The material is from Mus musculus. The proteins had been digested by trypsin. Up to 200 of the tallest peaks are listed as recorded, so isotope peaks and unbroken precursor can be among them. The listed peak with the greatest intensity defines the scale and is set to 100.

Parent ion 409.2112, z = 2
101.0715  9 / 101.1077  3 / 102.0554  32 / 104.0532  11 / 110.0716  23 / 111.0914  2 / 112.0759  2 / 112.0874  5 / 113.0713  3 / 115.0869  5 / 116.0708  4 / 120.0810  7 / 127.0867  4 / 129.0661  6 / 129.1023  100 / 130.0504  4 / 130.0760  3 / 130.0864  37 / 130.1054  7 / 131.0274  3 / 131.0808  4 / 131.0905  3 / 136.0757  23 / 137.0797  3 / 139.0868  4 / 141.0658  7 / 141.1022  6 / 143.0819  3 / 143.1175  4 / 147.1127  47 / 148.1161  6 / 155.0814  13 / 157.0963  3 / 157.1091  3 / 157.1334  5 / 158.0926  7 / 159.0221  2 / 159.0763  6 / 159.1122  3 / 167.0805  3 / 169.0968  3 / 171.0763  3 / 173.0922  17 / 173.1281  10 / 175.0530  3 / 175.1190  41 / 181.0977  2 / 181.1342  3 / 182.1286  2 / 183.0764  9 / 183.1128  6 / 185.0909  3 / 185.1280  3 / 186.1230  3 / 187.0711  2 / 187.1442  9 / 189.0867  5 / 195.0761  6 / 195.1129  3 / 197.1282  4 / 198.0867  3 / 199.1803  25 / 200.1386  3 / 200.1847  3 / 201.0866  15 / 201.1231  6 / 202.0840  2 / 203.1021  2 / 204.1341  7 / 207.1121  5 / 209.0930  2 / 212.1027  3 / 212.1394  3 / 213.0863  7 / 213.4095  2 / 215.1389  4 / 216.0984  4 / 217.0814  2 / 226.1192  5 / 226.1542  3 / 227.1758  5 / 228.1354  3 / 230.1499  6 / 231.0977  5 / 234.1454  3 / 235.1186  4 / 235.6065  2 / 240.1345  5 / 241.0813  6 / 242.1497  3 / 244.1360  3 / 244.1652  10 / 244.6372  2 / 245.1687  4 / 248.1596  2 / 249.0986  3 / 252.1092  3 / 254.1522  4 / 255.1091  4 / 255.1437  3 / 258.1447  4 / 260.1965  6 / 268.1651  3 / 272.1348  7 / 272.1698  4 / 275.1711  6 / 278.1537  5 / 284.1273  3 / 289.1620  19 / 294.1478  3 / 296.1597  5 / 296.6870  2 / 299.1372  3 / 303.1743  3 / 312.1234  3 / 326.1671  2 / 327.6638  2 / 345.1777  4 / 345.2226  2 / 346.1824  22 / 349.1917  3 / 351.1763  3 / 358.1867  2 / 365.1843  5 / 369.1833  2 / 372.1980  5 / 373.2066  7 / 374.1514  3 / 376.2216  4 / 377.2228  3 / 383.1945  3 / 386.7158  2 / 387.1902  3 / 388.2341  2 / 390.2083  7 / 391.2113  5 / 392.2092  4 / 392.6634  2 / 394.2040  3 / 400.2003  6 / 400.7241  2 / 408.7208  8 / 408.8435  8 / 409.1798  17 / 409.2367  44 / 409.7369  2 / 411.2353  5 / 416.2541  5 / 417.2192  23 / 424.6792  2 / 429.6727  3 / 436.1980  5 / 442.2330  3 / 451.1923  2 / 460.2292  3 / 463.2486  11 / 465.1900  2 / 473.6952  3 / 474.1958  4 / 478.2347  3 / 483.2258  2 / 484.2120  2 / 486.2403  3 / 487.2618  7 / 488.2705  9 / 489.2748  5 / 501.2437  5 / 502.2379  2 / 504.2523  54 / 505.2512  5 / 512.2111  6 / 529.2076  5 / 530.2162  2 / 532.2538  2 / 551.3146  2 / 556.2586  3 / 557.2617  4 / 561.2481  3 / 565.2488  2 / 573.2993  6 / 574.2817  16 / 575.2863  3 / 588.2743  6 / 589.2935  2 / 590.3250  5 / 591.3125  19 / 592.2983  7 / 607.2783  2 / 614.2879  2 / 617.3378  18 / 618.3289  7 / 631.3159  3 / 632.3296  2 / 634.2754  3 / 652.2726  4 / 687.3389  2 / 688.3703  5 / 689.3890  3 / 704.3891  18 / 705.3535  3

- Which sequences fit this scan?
  EALSAGNR - confident

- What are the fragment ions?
  y1 (175.1190), y2 (289.1620), y3 (346.1824), y4 (417.2192), y5 (504.2523), y6 (617.3378), y7 (688.3703), b2 (201.0866), y1-18 (157.1091), y1-17 (158.0926), y2-17 (272.1348), y5-18 (486.2403), b2-18 (183.0764), b3-18 (296.1597), b4-18 (383.1945), a1 (102.0554), a2 (173.0922), int SAG-18 (198.0867), int SAG (216.0984), imm(R-17) (112.0874), y5 iso1 (505.2512)